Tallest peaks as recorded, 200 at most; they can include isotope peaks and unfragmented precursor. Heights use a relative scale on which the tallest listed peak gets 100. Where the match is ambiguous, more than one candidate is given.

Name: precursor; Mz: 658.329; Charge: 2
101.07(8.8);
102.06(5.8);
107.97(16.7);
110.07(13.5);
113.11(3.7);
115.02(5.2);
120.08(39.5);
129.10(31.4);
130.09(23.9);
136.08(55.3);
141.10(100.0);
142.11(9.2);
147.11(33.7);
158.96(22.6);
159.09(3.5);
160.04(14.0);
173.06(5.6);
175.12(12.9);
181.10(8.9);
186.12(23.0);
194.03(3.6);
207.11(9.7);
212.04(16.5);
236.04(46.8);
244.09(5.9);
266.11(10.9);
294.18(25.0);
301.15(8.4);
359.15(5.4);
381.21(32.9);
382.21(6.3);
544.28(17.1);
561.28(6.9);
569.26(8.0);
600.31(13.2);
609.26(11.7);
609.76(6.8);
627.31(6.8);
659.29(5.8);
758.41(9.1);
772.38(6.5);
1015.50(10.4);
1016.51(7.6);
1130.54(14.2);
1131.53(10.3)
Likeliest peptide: (cam)-KDGAETLYSFK
Probability correct: 70%
Also possible: K(cam)DGAETLYSFK, 15%
Same sequence; the site is what is uncertain.
Fragment annotation (best match): 102.06 imm. E, 120.08 imm. F, 129.10 y1-H2O, 130.09 y1-NH3, 136.08 imm. Y, 147.11 y1, 173.06 int DG, 186.12 b1, 244.09 int DGA, 294.18 y2, 301.15 b2, 359.15 int GAET, 381.21 y3, 382.21 y3 M+1, 544.28 y4, 758.41 y6, 772.38 b7, 1015.50 y9, 1016.51 y9 M+1, 1130.54 y10

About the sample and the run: Sample from Rattus norvegicus. Sample details: method: nanoLC-MS/MS, data-dependent acquisition, label-free. Enzyme: trypsin.